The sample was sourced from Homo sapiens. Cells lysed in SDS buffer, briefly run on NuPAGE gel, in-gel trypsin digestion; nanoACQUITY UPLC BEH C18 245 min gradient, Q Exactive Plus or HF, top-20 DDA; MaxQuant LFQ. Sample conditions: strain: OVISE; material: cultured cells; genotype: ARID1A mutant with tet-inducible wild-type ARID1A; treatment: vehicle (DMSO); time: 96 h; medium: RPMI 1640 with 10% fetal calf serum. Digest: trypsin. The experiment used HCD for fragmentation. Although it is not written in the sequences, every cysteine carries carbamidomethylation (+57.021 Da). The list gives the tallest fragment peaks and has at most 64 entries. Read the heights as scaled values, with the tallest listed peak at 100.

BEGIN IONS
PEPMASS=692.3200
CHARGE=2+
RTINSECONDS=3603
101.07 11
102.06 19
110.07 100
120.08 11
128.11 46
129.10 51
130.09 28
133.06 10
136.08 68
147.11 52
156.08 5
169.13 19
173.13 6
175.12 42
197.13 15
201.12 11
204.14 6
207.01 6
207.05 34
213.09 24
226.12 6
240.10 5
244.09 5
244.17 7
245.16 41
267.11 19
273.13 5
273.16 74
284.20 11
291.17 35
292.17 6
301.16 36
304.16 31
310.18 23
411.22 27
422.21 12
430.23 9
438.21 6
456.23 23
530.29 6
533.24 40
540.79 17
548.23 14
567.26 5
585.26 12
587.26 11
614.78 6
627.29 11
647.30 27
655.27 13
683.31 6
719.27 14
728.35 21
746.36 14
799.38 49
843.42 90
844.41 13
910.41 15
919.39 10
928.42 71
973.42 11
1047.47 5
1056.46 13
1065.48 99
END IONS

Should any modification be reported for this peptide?
Reportable modification: yes; acetylation on the N-terminus.

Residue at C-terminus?
Lysine, symbol K.

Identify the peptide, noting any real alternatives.
#1 [+42.0106]-LYHEATTDTYK [99%]

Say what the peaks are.
H immonium = 110.07 | y9 = 1065.48 | y8 = 928.42 | Y immonium = 136.08 | y1 = 147.11 | y1-H2O = 129.10 | y7 = 799.38 | a1 = 128.11 | y9²⁺ = 533.24 | b2-H2O = 301.16 | a2 = 291.17 | y1-NH3 = 130.09 | y3 = 411.22 | y2 = 310.18 | b3 = 456.23 | y6 = 728.35 | E immonium = 102.06 | int(HE) = 267.11 | y8-H2O = 910.41 | b9-H2O = 1056.46 | b4 = 585.26 | y5 = 627.29 | precursor-H2O²⁺ = 683.31 | b3-H2O = 438.21 | y10²⁺ = 614.78 | y9-H2O = 1047.47 | b4-H2O = 567.26